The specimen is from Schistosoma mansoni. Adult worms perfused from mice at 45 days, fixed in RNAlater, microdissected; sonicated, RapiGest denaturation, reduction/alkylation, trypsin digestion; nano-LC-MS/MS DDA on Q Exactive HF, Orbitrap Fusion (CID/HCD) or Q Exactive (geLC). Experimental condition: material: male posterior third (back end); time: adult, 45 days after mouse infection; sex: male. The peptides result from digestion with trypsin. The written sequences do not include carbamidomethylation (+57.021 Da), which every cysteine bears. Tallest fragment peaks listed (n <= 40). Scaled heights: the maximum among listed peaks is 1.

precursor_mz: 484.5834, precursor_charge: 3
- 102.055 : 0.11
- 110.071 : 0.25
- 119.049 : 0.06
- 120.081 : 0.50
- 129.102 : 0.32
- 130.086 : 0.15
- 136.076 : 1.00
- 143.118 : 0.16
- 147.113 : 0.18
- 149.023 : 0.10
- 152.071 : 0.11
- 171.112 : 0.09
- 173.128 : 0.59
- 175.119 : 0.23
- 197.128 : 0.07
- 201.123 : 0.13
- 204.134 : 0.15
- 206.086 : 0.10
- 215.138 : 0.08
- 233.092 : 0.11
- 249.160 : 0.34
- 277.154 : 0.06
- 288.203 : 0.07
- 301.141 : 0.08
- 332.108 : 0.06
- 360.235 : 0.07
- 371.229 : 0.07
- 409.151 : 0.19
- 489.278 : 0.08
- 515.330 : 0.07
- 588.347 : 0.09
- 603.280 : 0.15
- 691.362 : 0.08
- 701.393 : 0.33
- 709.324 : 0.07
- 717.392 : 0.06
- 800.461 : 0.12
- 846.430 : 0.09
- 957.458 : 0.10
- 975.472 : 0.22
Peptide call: SLYIEEEVEGRK, almost certain
Mods: none
Molecular formula: C63H102N16O23
Mass error: -1.4 ppm
Bond coverage: 8 of 11
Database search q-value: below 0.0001
Neutral mass: 1450.728 Da
Stretches of unproven order: S1-L2, Y3-I4, G10-R11
Ions assigned:
| m/z | ion |
|---|---|
| 136.076 | imm. Y |
| 173.128 | a2 |
| 249.160 | int(LY-CO) |
| 129.102 | y1-H2O |
| 975.472 | y8 |
| 147.113 | y1 |
| 130.086 | y1-NH3 |
| 201.123 | b2 |
| 102.055 | imm. E |
| 957.458 | y8-H2O |
| 846.430 | y7 |
| 588.347 | y5 |
| 489.278 | y4 |
| 360.235 | y3 |
| 277.154 | int(LY) |
| 717.392 | y6 |